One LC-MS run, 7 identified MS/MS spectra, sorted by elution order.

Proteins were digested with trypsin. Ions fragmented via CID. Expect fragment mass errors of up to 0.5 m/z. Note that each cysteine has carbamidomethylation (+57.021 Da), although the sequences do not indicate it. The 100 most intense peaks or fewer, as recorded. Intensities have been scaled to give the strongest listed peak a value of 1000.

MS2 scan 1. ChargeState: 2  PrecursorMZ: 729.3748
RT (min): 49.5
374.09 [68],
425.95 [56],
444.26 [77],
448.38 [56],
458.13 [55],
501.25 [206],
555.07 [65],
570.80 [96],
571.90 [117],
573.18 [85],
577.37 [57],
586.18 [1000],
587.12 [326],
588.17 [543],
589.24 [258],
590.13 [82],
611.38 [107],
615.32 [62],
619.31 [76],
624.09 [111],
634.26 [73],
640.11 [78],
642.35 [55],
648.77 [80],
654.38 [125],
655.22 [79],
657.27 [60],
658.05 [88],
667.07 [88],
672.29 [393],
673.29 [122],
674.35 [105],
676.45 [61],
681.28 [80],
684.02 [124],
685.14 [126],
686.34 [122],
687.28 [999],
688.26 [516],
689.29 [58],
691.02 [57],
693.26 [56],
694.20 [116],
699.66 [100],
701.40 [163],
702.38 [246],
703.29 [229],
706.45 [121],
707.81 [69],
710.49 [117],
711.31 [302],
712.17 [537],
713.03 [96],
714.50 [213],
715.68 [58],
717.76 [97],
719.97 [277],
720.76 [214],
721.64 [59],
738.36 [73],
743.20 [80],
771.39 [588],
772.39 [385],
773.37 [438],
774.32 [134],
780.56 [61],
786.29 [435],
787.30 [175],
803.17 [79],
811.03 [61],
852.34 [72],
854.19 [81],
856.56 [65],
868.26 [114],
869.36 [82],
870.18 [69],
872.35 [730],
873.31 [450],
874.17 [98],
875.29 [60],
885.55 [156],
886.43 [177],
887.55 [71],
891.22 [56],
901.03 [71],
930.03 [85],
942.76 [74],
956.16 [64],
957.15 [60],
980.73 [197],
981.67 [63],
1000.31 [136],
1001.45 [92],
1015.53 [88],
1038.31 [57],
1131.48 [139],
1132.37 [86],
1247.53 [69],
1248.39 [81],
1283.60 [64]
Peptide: GGVIMDVVTPDQAR
Match probability: 99%
Theoretical neutral mass: 1456.7344 Da | Precursor mass error: +0.4 ppm | Matched intensity: 41% | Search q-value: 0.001 | Observed mass: 1456.735 Da
Matched peaks: y3 at 374.09, y5 at 586.18, y6 at 687.28, y7 at 786.29, y8 at 885.55, y9 at 1000.31, y10 at 1131.48, b5 at 458.13, b6 at 573.18, b7 at 672.29, b8 at 771.39, b9 at 872.35, b13 at 1283.60, y5 13C at 587.12, b7 13C at 673.29, y6 13C at 688.26, y7 13C at 787.30, b9 13C at 873.31, y9 13C at 1001.45, y10 13C at 1132.37

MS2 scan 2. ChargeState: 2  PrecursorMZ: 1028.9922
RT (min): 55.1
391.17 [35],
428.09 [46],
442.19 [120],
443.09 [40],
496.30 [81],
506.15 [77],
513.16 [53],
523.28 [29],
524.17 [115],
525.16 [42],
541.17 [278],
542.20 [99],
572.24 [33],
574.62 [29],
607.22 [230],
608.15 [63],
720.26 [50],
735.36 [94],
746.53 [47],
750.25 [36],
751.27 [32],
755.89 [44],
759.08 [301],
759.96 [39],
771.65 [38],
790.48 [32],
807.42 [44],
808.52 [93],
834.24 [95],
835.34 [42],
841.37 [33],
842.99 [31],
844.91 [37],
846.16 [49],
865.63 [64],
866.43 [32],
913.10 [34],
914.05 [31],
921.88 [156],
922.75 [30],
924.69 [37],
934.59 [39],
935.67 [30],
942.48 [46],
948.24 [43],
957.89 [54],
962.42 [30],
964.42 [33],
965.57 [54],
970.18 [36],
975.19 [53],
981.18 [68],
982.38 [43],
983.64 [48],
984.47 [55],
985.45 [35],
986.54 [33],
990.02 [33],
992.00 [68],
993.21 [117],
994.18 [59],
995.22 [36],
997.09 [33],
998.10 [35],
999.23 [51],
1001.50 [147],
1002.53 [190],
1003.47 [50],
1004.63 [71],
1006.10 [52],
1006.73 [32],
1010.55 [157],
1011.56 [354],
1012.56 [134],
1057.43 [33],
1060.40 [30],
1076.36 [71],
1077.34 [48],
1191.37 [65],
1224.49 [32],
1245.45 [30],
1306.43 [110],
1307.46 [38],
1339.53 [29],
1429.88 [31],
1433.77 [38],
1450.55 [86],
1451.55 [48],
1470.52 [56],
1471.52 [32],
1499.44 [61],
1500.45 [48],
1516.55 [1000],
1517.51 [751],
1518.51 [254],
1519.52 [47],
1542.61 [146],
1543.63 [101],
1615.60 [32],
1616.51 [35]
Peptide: VDLNVPLDDNQNITDDTR
Match probability: 99%
Theoretical neutral mass: 2055.9709 Da | Precursor mass error: -0.5 ppm | Matched intensity: 50% | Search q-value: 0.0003 | Observed mass: 2055.970 Da
Matched peaks: y3 at 391.17, y4 at 506.15, y5 at 607.22, y6 at 720.26, y7 at 834.24, y8 at 962.42, y9 at 1076.36, y10 at 1191.37, y11 at 1306.43, y13 at 1516.55, y13²⁺ at 759.08, y14 at 1615.60, y14²⁺ at 808.52, y16²⁺ at 921.88, b4 at 442.19, b5 at 541.17, b13 at 1450.55, b5-H2O at 523.28, b5-NH3 at 524.17, b9-NH3 at 964.42, a5 at 513.16, b4 13C at 443.09, b5-NH3 13C at 525.16, b5 13C at 542.20, y5 13C at 608.15, y7 13C at 835.34, y11 13C at 1307.46, b13 13C at 1451.55, y13 13C at 1517.51, y14 13C at 1616.51

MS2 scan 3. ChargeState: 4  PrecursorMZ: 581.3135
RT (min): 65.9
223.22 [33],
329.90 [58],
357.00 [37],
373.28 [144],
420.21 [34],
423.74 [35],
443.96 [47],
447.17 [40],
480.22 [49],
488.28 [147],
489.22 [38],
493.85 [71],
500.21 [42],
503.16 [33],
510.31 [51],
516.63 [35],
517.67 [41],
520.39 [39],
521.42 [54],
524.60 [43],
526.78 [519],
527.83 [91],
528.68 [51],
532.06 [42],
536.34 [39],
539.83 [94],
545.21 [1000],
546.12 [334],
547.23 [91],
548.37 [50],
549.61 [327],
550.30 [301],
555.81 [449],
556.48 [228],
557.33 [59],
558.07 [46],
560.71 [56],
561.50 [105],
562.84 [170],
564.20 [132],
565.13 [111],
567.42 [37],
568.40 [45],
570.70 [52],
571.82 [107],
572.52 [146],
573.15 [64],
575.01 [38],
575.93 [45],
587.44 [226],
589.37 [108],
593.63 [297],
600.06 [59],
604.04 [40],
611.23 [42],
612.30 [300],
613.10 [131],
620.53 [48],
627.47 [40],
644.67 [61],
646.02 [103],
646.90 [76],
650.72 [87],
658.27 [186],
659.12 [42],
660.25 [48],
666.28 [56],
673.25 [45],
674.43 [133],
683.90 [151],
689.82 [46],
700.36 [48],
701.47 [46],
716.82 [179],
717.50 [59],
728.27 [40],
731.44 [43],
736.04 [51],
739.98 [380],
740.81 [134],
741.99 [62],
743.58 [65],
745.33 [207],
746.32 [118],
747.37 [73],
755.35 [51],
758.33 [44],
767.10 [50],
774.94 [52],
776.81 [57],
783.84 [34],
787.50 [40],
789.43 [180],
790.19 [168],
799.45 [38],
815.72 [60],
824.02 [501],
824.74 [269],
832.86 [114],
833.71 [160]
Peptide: HIPVINDKEMIGMVSIGDVVR
Match probability: 99%
Theoretical neutral mass: 2321.2236 Da | Precursor mass error: +0.6 ppm | Matched intensity: 45% | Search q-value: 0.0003 | Observed mass: 2321.225 Da
Matched peaks: y3 at 373.28, y4 at 488.28, y5 at 545.21, y6 at 658.27, y7 at 745.33, y15³⁺ at 550.30, b4 at 447.17, b10²⁺ at 589.37, b11²⁺ at 646.02, b13²⁺ at 739.98, b14³⁺ at 526.78, b15²⁺ at 832.86, b15³⁺ at 555.81, b19³⁺ at 683.90, b15-H2O²⁺ at 824.02, b6 or b12²⁺ at 674.43, b7 or b14²⁺ at 789.43, y4 13C at 489.22, y5 13C at 546.12, y6 13C at 659.12, y7 13C at 746.32

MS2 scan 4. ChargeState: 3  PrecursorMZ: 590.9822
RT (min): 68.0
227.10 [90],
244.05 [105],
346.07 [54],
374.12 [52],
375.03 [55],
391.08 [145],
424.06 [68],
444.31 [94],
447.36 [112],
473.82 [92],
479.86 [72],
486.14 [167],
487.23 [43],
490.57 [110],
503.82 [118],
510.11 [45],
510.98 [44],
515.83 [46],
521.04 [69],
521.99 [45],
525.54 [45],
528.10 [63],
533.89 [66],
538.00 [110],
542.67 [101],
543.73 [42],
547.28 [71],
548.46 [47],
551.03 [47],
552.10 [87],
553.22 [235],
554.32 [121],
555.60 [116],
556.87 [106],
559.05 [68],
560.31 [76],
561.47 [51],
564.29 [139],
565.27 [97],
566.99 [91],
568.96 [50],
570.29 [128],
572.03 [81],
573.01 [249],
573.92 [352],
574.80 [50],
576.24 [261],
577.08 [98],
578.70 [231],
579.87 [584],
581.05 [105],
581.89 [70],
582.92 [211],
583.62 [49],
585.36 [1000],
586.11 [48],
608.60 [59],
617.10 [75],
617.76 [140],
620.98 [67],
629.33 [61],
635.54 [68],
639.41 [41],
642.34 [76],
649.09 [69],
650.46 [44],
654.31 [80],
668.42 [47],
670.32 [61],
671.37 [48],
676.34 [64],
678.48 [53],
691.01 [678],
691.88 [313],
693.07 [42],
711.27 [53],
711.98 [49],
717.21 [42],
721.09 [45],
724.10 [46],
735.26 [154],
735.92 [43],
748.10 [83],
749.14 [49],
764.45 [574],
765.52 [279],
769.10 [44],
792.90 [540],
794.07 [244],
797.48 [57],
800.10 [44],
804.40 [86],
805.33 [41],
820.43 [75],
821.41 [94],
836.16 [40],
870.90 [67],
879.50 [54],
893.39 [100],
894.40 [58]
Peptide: WGFFQVINHGVPLEK
Match probability: 99%
Theoretical neutral mass: 1769.9253 Da | Precursor mass error: -0.3 ppm | Matched intensity: 35% | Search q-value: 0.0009 | Observed mass: 1769.925 Da
Matched peaks: y4 at 486.14, y5 at 585.36, y6 at 642.34, y8 at 893.39, y8²⁺ at 447.36, y9²⁺ at 503.82, y10²⁺ at 553.22, y11²⁺ at 617.76, y12²⁺ at 691.01, y13²⁺ at 764.45, y14²⁺ at 792.90, b2 at 244.05, b3 at 391.08, b4 at 538.00, y4 13C at 487.23, y8 13C at 894.40

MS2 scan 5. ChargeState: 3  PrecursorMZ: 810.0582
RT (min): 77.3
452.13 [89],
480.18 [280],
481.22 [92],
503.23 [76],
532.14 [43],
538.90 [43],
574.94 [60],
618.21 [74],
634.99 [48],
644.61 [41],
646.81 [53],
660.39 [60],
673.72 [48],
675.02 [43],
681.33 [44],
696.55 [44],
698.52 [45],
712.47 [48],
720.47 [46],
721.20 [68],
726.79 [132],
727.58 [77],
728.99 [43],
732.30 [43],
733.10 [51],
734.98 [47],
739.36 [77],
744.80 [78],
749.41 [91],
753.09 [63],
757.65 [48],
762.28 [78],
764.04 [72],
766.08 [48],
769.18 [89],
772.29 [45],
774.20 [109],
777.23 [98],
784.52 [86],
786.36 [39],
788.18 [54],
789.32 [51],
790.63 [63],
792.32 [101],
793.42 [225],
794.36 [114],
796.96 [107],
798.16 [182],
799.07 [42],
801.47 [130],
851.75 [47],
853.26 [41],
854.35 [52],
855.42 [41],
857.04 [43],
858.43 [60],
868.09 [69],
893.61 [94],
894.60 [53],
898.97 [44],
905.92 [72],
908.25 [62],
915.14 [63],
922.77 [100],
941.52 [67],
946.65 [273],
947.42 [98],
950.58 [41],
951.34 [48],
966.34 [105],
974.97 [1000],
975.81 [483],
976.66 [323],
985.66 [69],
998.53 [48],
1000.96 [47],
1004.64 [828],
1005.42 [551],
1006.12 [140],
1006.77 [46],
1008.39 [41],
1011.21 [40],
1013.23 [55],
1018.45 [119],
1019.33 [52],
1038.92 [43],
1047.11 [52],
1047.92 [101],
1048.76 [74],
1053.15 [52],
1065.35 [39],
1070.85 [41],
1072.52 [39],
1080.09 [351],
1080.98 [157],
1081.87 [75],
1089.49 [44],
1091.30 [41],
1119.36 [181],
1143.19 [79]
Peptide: GLVPLPGSNDESWCQGLDGLASR
Match probability: 90%
Theoretical neutral mass: 2427.1489 Da | Precursor mass error: +1.6 ppm | Matched intensity: 18% | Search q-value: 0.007 | Observed mass: 2427.153 Da
Matched peaks: y5 at 503.23, y18²⁺ at 974.97, y20²⁺ at 1080.09, b5 at 480.18, b10 at 950.58, b5 13C at 481.22

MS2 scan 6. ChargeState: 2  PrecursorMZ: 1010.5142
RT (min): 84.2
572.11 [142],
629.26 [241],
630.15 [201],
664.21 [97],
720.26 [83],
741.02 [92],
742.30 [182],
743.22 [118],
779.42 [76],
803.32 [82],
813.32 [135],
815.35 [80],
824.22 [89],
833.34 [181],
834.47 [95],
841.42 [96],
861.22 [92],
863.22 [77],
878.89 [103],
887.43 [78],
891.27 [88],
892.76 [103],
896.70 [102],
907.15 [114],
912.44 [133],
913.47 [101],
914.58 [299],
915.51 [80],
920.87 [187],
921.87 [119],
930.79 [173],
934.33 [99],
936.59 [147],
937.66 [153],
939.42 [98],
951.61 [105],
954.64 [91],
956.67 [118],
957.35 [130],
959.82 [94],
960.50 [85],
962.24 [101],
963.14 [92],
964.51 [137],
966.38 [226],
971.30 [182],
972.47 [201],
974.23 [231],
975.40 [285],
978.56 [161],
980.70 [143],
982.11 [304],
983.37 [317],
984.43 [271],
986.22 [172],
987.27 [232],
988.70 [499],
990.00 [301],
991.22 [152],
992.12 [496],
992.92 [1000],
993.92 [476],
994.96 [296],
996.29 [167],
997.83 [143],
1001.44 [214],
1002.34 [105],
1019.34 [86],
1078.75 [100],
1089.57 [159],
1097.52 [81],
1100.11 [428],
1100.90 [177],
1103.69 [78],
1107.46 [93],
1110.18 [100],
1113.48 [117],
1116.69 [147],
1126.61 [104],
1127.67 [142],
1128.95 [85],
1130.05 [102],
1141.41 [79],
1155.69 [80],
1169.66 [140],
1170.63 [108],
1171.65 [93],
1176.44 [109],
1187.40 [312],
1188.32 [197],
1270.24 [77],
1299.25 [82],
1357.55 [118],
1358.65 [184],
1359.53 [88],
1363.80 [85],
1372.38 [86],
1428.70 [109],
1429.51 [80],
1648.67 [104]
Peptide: YLDSLAGLWSTALGGNEPR
Match probability: 99%
Theoretical neutral mass: 2019.0062 Da | Precursor mass error: +3.8 ppm | Matched intensity: 12% | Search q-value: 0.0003 | Observed mass: 2019.014 Da
Matched peaks: y5 at 572.11, y6 at 629.26, y7 at 742.30, y8 at 813.32, y11 at 1187.40, y13 at 1357.55, y14 at 1428.70, b7 at 720.26, b8 at 833.34, b8-H2O at 815.35, b8 13C at 834.47, y11 13C at 1188.32, y14 13C at 1429.51

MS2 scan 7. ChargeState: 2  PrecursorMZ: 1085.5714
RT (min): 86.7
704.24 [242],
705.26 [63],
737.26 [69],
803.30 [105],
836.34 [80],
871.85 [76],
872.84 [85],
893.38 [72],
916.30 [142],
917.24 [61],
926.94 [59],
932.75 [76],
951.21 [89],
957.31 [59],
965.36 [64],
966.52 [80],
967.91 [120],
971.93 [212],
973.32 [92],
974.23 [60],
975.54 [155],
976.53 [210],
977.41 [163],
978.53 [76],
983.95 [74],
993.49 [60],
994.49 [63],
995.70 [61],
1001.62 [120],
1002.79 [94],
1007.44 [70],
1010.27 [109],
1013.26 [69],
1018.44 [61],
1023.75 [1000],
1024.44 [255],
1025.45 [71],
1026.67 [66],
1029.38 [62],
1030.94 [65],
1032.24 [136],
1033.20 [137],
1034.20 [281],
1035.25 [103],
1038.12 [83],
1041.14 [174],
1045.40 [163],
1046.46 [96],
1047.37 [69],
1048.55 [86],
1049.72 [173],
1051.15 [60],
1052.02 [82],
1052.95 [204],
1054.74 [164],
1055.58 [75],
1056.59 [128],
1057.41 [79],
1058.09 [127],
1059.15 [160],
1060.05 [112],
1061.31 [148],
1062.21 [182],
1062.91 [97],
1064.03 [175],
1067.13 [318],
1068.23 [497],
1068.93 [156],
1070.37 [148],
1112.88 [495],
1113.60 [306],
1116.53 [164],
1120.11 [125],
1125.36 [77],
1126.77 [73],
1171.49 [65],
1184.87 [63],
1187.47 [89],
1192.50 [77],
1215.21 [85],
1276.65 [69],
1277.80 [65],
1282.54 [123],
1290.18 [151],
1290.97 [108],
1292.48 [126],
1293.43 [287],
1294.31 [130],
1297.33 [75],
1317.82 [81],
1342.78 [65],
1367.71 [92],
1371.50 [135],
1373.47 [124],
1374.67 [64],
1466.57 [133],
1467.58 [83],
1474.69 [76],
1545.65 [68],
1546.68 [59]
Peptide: GQAAIALATGEAAEIVSEELAR
Match probability: 90%
Theoretical neutral mass: 2169.1277 Da | Precursor mass error: +0.2 ppm | Matched intensity: 15% | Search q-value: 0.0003 | Observed mass: 2169.128 Da
Matched peaks: y6 at 704.24, y7 at 803.30, y8 at 916.30, y9 at 1045.40, y10 at 1116.53, y11 at 1187.47, y13 at 1373.47, y14 at 1474.69, y15 at 1545.65, b15 at 1367.71, b16 at 1466.57, b10-H2O at 836.34, b11-H2O at 965.36, y6 13C at 705.26, y8 13C at 917.24, y9 13C at 1046.46, b16 13C at 1467.58, y15 13C at 1546.68